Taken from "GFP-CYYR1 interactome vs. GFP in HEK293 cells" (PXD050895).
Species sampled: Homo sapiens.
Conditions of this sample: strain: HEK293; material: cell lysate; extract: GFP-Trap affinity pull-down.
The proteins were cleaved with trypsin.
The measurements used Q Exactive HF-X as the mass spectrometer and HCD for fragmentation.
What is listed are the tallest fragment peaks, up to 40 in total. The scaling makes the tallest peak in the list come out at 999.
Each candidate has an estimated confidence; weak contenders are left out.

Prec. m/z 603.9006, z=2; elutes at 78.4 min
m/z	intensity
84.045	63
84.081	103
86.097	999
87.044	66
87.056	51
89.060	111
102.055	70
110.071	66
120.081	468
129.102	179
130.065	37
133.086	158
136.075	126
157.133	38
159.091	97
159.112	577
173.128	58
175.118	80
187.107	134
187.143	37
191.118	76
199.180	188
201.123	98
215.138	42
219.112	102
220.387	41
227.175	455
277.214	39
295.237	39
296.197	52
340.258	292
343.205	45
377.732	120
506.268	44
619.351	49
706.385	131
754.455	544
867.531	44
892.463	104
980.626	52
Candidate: LLLIPQGAILR, probability 0.90
Mods: none
Formula: C57H103N15O13
Calculated mass: 1205.7860 Da
Mass error: +0.6 ppm
Share of listed intensity explained: 47%
Organism: Homo sapiens
Precursor neutral mass: 1205.787 Da
Peak labels: y1 175.12 | y7 754.46 | y7^2 377.73 | y8 867.53 | y9 980.63 | b2 227.18 | b3 340.26 | a2 199.18 | imm Q-NH3 84.05 | imm L/I 86.10
Probably mixed in: ISLWSLYPRA, charge 2, m/z 603.34; its peaks: b2 201.12 | y3 343.21 | y4 506.27 | y5 619.35 | y6 706.39 | y7 892.46